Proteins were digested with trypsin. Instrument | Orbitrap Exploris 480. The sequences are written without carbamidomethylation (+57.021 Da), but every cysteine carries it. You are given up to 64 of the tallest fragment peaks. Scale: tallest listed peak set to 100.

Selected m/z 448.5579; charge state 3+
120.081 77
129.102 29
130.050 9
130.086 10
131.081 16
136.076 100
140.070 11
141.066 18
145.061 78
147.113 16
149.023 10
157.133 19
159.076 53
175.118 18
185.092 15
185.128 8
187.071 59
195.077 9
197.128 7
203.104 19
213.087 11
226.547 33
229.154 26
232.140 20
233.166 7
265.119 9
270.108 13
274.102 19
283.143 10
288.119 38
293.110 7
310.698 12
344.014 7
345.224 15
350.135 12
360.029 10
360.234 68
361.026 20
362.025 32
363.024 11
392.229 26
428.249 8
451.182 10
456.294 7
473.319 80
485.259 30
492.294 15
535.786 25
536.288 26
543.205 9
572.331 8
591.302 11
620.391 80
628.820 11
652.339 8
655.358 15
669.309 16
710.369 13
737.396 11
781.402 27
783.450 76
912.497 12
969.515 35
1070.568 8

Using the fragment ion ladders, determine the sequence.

Precursor: m/z 448.5579; charge: 3+; neutral mass: 1342.652 Da.

In the y series, reading runs from the C-terminus and begins at water plus a proton (19.018):
y1 147.113: +128.095 = K
y3 360.234: +213.121 = maybe G + R, or N + V; order not shown
y4 473.319: +113.085 = L/I
y5 620.391: +147.072 = F
y6 783.450: +163.059 = Y
y7 912.497: +129.047 = E
y8 969.515: +57.018 = G
y9 1070.568: +101.053 = T
Difference between MH+ and the last y ion: 273.09 = residues not identified by this step

b series from the N-terminal end, starting value H+ (1.007):
b2 145.061: +144.054 = maybe G + S; order not shown
b3 274.102: +129.041 = E

That gives [gap 144.054]ETGEYFL[gap 213.121]K; these steps do not settle the rest. Leu and Ile weigh the same, so both are written L.

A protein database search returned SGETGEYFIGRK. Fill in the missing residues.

The gap of 144.054 is SG, calculated 144.053.
The gap of 213.121 is GR, calculated 213.123.
Calculated mass 1342.652 Da; observed 1342.652 Da.

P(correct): 0.99
Fragment assignments:
136.08	imm(Y)
620.39	y5
473.32	y4
145.06	b2
120.08	imm(F)
783.45	y6
360.23	y3
187.07	internal-GE
159.08	internal-TG
288.12	internal-GET
969.52	y8
485.26	y8++
129.10	y1-H2O
536.29	y9++ 13C
392.23	y6++
535.79	y9++
274.10	b3
141.07	internal-TG-H2O
131.08	internal-TG-CO
147.11	y1
270.11	internal-GET-H2O
350.14	internal-GEY
912.50	y7
310.70	y5++
591.30	y10-H2O++
628.82	y11++
130.09	y1-NH3
451.18	internal-TGEY
265.12	internal-EY-CO
543.21	b6-H2O
1070.57	y9
456.29	y4-NH3
293.11	internal-EY